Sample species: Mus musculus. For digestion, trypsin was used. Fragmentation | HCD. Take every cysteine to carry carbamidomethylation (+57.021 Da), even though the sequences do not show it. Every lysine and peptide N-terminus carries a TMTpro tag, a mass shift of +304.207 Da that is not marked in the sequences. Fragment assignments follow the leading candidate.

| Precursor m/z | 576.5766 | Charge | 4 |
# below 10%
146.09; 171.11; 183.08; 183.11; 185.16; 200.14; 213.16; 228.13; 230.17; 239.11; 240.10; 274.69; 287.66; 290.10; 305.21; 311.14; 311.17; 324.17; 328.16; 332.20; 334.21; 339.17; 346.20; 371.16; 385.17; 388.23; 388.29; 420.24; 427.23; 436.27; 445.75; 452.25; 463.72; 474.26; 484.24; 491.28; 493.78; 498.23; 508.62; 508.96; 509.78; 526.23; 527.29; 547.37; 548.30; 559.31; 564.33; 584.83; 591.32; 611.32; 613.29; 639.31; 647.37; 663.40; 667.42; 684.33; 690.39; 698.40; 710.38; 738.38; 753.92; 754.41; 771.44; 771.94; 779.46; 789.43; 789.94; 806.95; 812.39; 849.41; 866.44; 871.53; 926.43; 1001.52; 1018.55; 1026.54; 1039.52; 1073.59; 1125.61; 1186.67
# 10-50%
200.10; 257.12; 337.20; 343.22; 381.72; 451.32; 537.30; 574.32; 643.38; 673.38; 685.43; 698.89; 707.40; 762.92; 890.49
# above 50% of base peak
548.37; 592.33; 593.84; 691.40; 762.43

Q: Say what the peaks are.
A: 548.37 (y2), 691.40 (b4), 592.33 (b3), 762.43 (b5), 593.84 (y8^2), 643.38 (y9^2), 574.32 (b3-H2O), 537.30 (y7^2), 200.10 (internal AQ), 890.49 (b6), 685.43 (y3), 343.22 (y3^2), 707.40 (y10^2), 451.32 (y1), 698.89 (y10-NH3^2), 673.38 (b4-H2O), 257.12 (internal QQ), 762.92 (y11-NH3^2), 491.28 (b2), 420.24 (b1), 493.78 (y6^2), 436.27 (y5^2), 663.40 (a4), 328.16 (internal AQQ), 698.40 (y10-H2O^2), 200.14 (internal QV-CO), 806.95 (y12^2), 228.13 (internal QV), 771.94 (y11^2 isotope), 274.69 (y2^2), 771.44 (y11^2), 871.53 (y5), 1073.59 (y7), 1018.55 (b7), 171.11 (internal VA), 584.83 (y8-H2O^2), 564.33 (a3), 667.42 (y3-H2O), 305.21 (intact tag), 1186.67 (y8), 427.23 (internal VAQQ), 1001.52 (b7-NH3), 185.16 (internal VL-CO), 213.16 (internal VL), 290.10 (internal SDS), 324.17 (internal SVH)

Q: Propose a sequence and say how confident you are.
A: DATVAQQVLSDSVHPK - secure

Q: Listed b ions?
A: b1, b2, b3, b4, b5, b6 and b7.

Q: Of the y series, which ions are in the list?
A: y1, y2, y3, y5, y6, y7, y8, y9, y10, y11 and y12.

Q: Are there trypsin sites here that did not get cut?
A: No missed sites.

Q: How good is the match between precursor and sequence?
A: The mass error is -0.2 ppm, as the calculated m/z is 576.5767.